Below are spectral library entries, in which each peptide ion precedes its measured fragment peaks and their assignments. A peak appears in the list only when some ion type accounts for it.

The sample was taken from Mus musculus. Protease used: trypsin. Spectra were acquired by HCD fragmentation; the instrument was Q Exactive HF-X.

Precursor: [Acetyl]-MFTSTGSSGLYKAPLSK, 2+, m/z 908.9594
129.102 86 y1-H2O
136.076 46 imm. Y
147.113 38 y1
211.144 21 int(PL)
234.145 60 y2
321.126 75 b2
347.231 9 y3
404.163 31 b3-H2O
422.174 42 b3
444.281 100 y4
491.196 38 b4-H2O
515.320 48 y5
592.245 19 b5-H2O
643.419 20 y6
649.263 18 b6-H2O
698.386 14 y14²⁺
748.902 22 y15²⁺
806.483 27 y7
822.441 20 y16²⁺
899.952 14 precursor-H2O²⁺
900.457 19 precursor-NH3²⁺
1063.611 28 y10
1150.657 18 y11
1207.662 49 y12
1308.713 29 y13
1373.639 22 b13
1395.745 29 y14
1496.797 12 y15
Confidence: high

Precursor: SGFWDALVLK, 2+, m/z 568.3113
84.081 8 imm. K-NH3
86.097 57 imm. L/I
88.040 2 imm. D
120.081 100 imm. F
129.102 19 y1-H2O
145.061 35 b2
147.113 23 y1
159.092 34 imm. W
260.197 27 y2
300.155 7 int(DAL)
359.265 7 y3
373.151 7 int(WDA)
399.223 7 int(DALV)
414.235 4 y7-NH3²⁺
472.350 2 y4
478.209 2 b4
486.234 3 int(WDAL)
543.384 7 y5
658.413 19 y6
844.491 19 y7
991.562 2 y8
Confidence: high

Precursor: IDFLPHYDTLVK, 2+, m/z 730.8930
110.072 34 imm. H
120.081 100 imm. F
129.102 52 y1-H2O
136.076 36 imm. Y
147.113 24 y1
201.124 16 a2
229.118 23 b2
235.121 11 int(PH)
376.187 31 b3
438.234 6 y7²⁺
486.762 21 y8²⁺
727.338 7 int(PHYDTL)
738.405 8 y6
875.462 6 y7
972.513 36 y8
1084.502 2 b9-H2O
1102.519 3 b9
1215.599 2 b10
1347.693 2 y11
Confidence: high